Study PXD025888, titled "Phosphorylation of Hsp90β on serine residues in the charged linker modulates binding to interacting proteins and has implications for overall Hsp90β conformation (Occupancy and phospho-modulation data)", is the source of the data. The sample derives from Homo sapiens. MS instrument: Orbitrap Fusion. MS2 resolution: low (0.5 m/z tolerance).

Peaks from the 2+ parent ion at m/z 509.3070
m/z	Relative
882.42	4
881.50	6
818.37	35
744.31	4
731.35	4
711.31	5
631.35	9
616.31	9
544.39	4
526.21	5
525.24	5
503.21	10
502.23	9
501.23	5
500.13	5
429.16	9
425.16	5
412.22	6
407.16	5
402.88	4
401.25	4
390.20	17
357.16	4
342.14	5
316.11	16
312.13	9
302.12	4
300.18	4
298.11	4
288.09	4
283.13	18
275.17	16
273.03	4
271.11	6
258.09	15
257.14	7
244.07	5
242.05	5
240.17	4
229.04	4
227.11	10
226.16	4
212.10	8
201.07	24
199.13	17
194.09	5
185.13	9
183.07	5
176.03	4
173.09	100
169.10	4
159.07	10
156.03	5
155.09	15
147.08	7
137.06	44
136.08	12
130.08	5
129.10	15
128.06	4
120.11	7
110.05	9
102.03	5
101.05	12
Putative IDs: none found